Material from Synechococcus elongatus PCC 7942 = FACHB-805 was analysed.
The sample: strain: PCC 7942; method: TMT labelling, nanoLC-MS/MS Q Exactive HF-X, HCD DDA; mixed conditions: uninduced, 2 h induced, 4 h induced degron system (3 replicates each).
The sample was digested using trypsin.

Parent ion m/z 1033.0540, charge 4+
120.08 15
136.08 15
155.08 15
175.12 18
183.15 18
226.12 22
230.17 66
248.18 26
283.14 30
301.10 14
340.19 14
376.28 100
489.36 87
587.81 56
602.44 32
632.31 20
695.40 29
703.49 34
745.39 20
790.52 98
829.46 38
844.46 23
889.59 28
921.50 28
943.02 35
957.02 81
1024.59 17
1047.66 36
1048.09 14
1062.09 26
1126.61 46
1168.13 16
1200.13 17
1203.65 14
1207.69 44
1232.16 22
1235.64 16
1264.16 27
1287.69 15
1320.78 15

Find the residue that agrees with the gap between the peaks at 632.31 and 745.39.
The gap is 113.08, which matches leucine or isoleucine (L/I), residue mass 113.08.

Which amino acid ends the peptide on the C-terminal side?
It is lysine (K).

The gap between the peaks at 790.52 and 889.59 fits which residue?
The observed gap, 99.07, agrees with the residue mass of valine (V), 99.07.

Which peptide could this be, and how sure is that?
[+229.1629]-SGEEIVLYLRPGNPSAPIEM[+15.9949]AGPANLC[+57.0215]GTVSTLLK[+229.1629] [99%]

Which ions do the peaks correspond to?
376.28	y1+
790.52	y5+
489.36	y2+
957.02	b16++
230.17	cleaved tag
1126.61	b19++
1207.69	y9+
829.46	b13++
1047.66	y8+
703.49	y4+
602.44	y3+
283.14	internal PAN
695.40	b10++
889.59	y6+
921.50	b15++
1264.16	b22++
1062.09	b18++
844.46	b6+
226.12	internal AGP
745.39	b5+
632.31	b4+
1200.13	b20++
1235.64	b21++
1320.78	y10+
136.08	imm Y
155.08	internal PG
340.19	internal PIE